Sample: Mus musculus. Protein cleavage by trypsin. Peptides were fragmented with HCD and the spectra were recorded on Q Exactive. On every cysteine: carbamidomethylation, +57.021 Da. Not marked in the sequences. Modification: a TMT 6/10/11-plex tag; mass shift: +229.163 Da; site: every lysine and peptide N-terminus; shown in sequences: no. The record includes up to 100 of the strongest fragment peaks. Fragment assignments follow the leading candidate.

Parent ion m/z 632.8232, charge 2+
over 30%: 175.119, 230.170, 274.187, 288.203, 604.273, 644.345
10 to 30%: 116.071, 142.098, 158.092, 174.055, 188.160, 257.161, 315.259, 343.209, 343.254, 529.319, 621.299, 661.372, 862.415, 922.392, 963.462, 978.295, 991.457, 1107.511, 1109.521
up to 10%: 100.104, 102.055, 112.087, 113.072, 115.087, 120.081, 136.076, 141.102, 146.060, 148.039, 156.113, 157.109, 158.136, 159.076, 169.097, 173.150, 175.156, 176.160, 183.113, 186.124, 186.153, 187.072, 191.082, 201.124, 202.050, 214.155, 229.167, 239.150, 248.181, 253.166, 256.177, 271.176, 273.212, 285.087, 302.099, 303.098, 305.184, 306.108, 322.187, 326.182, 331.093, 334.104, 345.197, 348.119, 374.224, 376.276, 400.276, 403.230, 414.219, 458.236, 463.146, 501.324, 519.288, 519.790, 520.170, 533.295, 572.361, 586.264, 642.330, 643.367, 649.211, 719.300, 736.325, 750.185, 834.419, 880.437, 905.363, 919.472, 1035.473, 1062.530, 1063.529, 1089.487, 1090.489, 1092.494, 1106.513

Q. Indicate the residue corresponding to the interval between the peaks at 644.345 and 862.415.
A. The two peaks differ by 218.070; this matches tryptophan (W) with dioxidation, residue mass 218.069.

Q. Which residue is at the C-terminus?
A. R, that is, arginine.

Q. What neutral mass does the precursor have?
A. Using (m/z − 1.00728) × 2, the mass is 1263.632 Da.

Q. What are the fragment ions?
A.
175.119,y1
274.187,y2
403.230,y3
621.299,y4
736.325,y5
922.392,y7
343.254,b1
400.276,b2
529.319,b3
644.345,b4
862.415,b5
991.457,b6
157.109,y1-H2O
158.092,y1-NH3
256.177,y2-H2O
257.161,y2-NH3
604.273,y4-NH3
719.300,y5-NH3
905.363,y7-NH3
315.259,a1
501.324,a3
834.419,a5
963.462,a6
159.076,int(GE-CO)
187.072,int(GE)
302.099,int(GED)
306.108,int(DW(diox)-CO)
334.104,int(DW(diox))
348.119,int(W(diox)E)
463.146,int(EDW(diox))
520.170,int(GEDW(diox))
102.055,imm(E)
112.087,imm(R-NH3)
230.170,intact tag

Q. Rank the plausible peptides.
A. IGEDW(diox)EVR
Posterior probability: 90%
Lower-ranked matches: n/a

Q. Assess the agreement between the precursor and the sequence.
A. The mass error is +1.6 ppm, as the calculated m/z is 632.8222.